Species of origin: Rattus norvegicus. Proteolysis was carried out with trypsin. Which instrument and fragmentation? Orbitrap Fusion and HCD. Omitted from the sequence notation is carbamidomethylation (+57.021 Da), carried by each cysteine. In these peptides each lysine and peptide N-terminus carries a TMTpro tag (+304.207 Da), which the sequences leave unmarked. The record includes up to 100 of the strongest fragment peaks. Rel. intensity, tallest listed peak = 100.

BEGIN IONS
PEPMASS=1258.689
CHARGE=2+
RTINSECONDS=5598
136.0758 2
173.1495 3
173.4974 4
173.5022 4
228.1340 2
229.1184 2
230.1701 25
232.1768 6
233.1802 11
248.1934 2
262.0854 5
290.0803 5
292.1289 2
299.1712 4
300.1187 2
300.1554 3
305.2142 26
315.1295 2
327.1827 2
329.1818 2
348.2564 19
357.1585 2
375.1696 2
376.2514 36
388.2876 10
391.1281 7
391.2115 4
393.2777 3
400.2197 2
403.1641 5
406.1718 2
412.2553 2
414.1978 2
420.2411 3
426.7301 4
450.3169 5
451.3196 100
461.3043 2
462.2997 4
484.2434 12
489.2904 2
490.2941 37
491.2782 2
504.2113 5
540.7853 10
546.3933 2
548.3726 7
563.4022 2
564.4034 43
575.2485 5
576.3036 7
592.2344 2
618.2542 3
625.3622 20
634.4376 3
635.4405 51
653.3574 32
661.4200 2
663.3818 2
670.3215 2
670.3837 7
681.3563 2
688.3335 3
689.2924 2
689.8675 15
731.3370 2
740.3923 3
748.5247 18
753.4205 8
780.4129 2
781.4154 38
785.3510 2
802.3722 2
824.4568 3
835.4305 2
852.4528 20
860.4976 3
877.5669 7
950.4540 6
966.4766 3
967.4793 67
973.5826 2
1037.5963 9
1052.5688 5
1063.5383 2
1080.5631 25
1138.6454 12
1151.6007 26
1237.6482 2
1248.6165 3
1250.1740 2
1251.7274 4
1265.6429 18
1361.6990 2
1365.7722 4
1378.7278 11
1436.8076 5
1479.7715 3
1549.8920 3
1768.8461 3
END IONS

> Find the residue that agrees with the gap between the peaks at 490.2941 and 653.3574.
Difference 163.0633, in line with tyrosine (Y) (residue mass 163.0633).

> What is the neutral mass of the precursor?
It is 2515.363 Da, since (m/z − 1.00728) × 2 gives that value.

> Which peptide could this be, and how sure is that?
ANYQADLANITCEIAIK - near certain, 99%

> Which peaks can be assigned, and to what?
451.3196	y1
564.4034	y2
635.4405	y3
748.5247	y4
877.5669	y5
1037.5963	y6
1138.6454	y7
1251.7274	y8
1365.7722	y9
1436.8076	y10
1549.8920	y11
376.2514	b1
490.2941	b2
653.3574	b3
781.4154	b4
852.4528	b5
967.4793	b6
1080.5631	b7
1151.6007	b8
1265.6429	b9
1378.7278	b10
1479.7715	b11
1768.8461	b13
546.3933	y2-18
824.4568	y12-17^2
835.4305	b5-17
950.4540	b6-17
1063.5383	b7-17
1248.6165	b9-17
1361.6990	b10-17
348.2564	a1
462.2997	a2
625.3622	a3
753.4205	a4
1052.5688	a7
1237.6482	a9
1250.1740	precursor-17^2
228.1340	int NI
229.1184	int DL
262.0854	int TC
290.0803	int CE
292.1289	int YQ
299.1712	int LAN
300.1554	int ADL
315.1295	int QAD
329.1818	int NIT
357.1585	int ITC-18
375.1696	int ITC
391.1281	int TCE
400.2197	int ANIT
403.1641	int CEI
406.1718	int NYQ
412.2553	int LANI
414.1978	int DLAN
504.2113	int ITCE
136.0758	Y immonium
305.2142	intact tag

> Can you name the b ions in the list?
b1, b2, b3, b4, b5, b6, b7, b8, b9, b10, b11 and b13.